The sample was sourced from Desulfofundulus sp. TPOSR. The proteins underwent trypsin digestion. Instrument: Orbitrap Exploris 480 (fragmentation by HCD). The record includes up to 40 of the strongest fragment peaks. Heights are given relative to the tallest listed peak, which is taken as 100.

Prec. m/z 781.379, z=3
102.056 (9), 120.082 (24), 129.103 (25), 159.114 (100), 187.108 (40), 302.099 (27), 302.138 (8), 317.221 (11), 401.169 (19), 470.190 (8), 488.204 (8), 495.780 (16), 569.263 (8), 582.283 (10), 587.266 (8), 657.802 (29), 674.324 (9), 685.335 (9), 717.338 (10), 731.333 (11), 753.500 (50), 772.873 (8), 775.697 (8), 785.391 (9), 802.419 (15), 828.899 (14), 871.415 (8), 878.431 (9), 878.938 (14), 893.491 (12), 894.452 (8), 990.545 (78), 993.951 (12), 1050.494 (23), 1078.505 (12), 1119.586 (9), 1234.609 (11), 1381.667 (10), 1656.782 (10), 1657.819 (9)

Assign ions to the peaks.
{"102.056": "immonium E", "120.082": "immonium F", "159.114": "y(3)^2", "187.108": "b(2)", "302.099": "internal DGE", "302.138": "b(3)", "317.221": "y(3)", "401.169": "internal VDGE", "470.190": "b(5)-H2O", "488.204": "b(5)", "495.780": "y(9)^2", "569.263": "b(6)-H2O", "587.266": "b(6)", "775.697": "parent-NH3^3", "785.391": "y(14)^2", "828.899": "y(15)^2", "878.431": "y(16)^2", "878.938": "y(16)^2 isotope", "893.491": "y(8)", "990.545": "y(9)", "1078.505": "y(20)^2", "1119.586": "y(10)", "1234.609": "y(11)", "1381.667": "y(12)", "1656.782": "y(15)"}

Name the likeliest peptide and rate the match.
* SVDGEVVSSTFDEPPENHVKVA: 99%

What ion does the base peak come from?
The ion y(3)^2 gives the peak at m/z 159.114; it corresponds to the last 3 residues (KVA), charge 2+.